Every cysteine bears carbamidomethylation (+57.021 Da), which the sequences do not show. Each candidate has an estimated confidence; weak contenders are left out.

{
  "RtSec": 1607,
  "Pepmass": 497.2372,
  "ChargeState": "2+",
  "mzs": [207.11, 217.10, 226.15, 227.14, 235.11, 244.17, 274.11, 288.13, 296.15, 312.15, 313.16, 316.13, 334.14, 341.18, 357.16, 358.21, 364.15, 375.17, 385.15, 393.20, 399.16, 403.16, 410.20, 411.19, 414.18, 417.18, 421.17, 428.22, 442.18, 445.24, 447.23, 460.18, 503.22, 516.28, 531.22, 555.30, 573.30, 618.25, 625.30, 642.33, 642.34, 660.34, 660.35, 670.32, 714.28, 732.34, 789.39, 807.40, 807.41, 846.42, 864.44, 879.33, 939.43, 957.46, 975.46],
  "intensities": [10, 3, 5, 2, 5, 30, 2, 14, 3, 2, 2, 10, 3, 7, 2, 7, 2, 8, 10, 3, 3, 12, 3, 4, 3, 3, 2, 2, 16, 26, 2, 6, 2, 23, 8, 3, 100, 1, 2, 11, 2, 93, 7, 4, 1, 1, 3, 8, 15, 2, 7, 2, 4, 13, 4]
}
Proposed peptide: EGFSGASNPK, 99%
Modified residues: none | Molecular formula: C42H64N12O16 | Monoisotopic mass: 992.4563 Da | Mass error: +3.5 ppm | Matched intensity: 73% | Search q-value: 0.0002 | Observed mass: 992.460 Da | Stretches of unproven order: P9-K10
Ions assigned: 207.11 = internal FS-CO, 217.10 = internal FS-H2O, 227.14 = y(2)-NH3, 235.11 = internal FS, 244.17 = y(2), 316.13 = b(3)-H2O, 334.14 = b(3), 341.18 = y(3)-NH3, 358.21 = y(3), 403.16 = b(4)-H2O, 421.17 = b(4), 428.22 = y(4)-NH3, 445.24 = y(4), 460.18 = b(5)-H2O, 516.28 = y(5), 531.22 = b(6)-H2O, 555.30 = y(6)-H2O, 573.30 = y(6), 618.25 = b(7)-H2O, 642.33 = y(7)-H2O, 660.34 = y(7), 789.39 = y(8)-H2O, 807.40 = y(8), 846.42 = y(9)-H2O, 864.44 = y(9)

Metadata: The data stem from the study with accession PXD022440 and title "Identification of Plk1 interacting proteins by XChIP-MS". Sample from Xenopus laevis. Conditions of this sample: material: chromatin immunoprecipitate from sperm nuclei replicated in egg extract; extract: formaldehyde cross-linked chromatin immunoprecipitation, in-gel tryptic digest. Proteins were cut into peptides with trypsin. Source instrument: TripleTOF 4600.